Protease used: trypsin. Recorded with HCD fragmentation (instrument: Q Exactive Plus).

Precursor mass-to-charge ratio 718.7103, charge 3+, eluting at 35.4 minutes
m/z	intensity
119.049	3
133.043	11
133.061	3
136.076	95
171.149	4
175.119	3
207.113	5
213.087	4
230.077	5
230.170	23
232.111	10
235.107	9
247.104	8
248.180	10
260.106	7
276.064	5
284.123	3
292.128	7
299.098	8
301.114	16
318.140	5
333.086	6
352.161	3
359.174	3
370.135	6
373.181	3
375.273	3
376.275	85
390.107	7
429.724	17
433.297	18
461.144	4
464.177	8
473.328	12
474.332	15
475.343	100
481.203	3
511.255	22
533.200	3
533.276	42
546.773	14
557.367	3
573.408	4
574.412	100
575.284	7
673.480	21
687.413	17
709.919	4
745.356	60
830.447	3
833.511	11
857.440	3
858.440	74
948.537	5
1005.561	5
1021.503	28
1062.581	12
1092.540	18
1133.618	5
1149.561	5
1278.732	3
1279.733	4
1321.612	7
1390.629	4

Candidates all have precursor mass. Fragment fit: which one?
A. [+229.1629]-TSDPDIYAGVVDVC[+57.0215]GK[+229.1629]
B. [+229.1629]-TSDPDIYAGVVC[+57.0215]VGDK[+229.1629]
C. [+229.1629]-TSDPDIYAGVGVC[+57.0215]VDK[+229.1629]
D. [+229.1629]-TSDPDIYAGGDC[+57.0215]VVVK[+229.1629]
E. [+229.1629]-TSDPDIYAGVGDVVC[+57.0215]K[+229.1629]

Selected: D, [+229.1629]-TSDPDIYAGGDC[+57.0215]VVVK[+229.1629].

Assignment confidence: near certain
Explained peaks: 574.412 [y3], 475.343 [y2], 136.076 [imm Y], 376.275 [y1], 858.440 [b6], 745.356 [b5], 533.276 [b3], 1021.503 [b7], 230.170 [whole tag], 673.480 [y4], 1092.540 [b8], 301.114 [internal-AGGD], 1062.581 [y8], 833.511 [y5], 133.043 [imm C(cam)], 232.111 [internal-C[+57.0215]V-CO], 235.107 [internal-YA], 260.106 [internal-C[+57.0215]V], 292.128 [internal-YAG], 390.107 [internal-GGDC[+57.0215]], 1321.612 [b11], 333.086 [internal-GDC[+57.0215]], 1149.561 [b9], 276.064 [internal-DC[+57.0215]], 1005.561 [y7], 230.077 [internal-GGD], 948.537 [y6], 1133.618 [y9], 207.113 [internal-YA-CO], 213.087 [internal-DP], 359.174 [internal-C[+57.0215]VV], 830.447 [a6]